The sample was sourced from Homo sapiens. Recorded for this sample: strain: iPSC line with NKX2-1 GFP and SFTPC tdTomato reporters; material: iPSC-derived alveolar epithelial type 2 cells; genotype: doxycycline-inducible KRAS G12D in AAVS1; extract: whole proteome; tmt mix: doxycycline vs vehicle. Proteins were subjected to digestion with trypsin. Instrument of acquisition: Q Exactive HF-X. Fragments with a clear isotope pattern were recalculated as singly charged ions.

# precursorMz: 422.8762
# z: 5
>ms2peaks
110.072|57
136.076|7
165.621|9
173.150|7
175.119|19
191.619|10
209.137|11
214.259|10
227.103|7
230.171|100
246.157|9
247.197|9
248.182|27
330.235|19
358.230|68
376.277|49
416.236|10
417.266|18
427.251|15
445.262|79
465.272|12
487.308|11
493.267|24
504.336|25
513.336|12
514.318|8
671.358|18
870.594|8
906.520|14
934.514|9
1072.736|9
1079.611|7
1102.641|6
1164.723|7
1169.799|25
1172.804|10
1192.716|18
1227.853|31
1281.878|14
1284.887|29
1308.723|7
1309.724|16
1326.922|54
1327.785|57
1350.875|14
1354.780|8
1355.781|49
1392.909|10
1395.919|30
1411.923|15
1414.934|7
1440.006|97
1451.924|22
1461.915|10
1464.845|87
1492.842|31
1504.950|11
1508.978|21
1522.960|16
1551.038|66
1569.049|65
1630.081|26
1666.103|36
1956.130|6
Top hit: (+229.16)-QSPELVK(+229.16)K(+229.16)HK(+229.16), probability 99%
Molecular formula: C85[13C]16H172N20[15N]4O23; Error: +0.0 ppm; Share of listed intensity explained: 51%; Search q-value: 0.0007; Source protein: Protein OS-9 (OS9, Q13438); Protein positions: 508-517; Organism: Homo sapiens; Neutral mass: 2109.345 Da; Stretches of unproven order: none
Peaks accounted for:
imm H 110.072
internal PE 227.103
intact tag 230.171
a1 330.235
b1 358.230
y1 376.277
a2 417.266
b2-H2O 427.251
b2 445.262
y2 513.336
a3 514.318
b4 671.358
y3 870.594
y4 1227.853
y5 1326.922
y6 1440.006
y7-H2O 1551.038
y7 1569.049
y8 1666.103